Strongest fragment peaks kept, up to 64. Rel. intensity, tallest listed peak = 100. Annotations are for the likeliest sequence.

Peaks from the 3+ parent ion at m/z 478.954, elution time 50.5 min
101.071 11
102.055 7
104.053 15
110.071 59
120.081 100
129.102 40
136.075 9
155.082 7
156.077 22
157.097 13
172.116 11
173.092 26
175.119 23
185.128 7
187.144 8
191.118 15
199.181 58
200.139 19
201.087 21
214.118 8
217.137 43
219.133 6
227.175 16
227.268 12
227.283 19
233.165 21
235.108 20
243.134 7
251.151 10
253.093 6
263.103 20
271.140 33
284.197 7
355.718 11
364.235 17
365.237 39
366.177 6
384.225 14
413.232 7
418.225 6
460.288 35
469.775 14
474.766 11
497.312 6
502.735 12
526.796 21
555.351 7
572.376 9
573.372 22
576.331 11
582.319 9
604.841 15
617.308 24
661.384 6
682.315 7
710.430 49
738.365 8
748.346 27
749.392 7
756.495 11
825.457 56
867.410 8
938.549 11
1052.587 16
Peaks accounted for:
y1 175.119
y4 460.288
y5 573.372
y6 710.430
y6(2+) 355.718
y7 825.457
y7(2+) 413.232
y8 938.549
y8(2+) 469.775
y9 1052.587
y9(2+) 526.796
y10(2+) 576.331
y11(2+) 604.841
y12(2+) 661.384
b2 227.175
b3 284.197
b5 497.312
a2 199.181
internal-GVN 271.140
internal-IDH 366.177
internal-LGVN 384.225
imm H 110.071
Interpretation: LLGVNIDHIATLR
How sure: 99%
Modifications: none; Formula: C64H111N19O18; Bond coverage: 10 of 12; Precursor neutral mass: 1433.840 Da; Peptide ends: one end was not made by the enzyme; Residues the ladder does not order: A10-L12

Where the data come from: The digesting enzyme was trypsin. The peptide ions were fragmented by HCD.